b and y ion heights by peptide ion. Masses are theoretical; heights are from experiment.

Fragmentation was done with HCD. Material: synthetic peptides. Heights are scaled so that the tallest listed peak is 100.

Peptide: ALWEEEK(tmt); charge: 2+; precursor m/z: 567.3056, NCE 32
634.361 100 = y3, 763.404 77 = y4, 505.318 59 = y2, 376.276 52 = y1, 949.483 21 = y5, 185.128 11 = b2, 371.208 11 = b3, 475.245 11 = y5^2,
500.250 8 = b4, 629.293 1 = b5

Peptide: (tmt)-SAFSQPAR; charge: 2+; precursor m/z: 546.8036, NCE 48
175.119 100 = y1, 388.239 84 = b2, 535.308 69 = b3, 317.202 43 = b1, 622.340 31 = b4, 343.209 22 = y3, 750.398 9 = b5, 558.299 5 = y5,
705.368 5 = y6, 246.156 4 = y2, 471.267 3 = y4, 918.488 3 = b7, 776.405 2 = y7

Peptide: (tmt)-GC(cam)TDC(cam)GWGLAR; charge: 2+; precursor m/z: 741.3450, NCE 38
819.393 100 = y7, 175.119 68 = y1, 663.297 60 = b4, 880.349 33 = b6, 1123.450 31 = b8, 287.192 17 = b1, 659.362 16 = y6, 416.262 13 = y4,
823.328 13 = b5, 1307.571 13 = b10, 246.156 12 = y2, 447.222 12 = b2, 548.270 10 = b3, 1236.534 9 = b9, 602.341 8 = y5, 1066.428 8 = b7,
934.420 6 = y8

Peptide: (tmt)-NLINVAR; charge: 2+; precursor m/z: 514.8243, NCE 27
175.119 100 = y1, 854.530 49 = b6, 684.424 44 = b4, 783.493 32 = b5, 570.381 29 = b3, 685.436 28 = y6, 457.297 25 = b2, 344.213 23 = b1,
572.352 16 = y5, 246.156 4 = y2

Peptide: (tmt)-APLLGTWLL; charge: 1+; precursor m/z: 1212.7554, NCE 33
301.207 100 = b1, 511.344 79 = b3, 624.428 73 = b4, 782.497 59 = b6, 681.450 45 = b5, 968.577 35 = b7, 1081.661 25 = b8, 398.260 19 = b2,
912.555 17 = y8, 702.419 2 = y6, 245.186 1 = y2, 431.265 1 = y3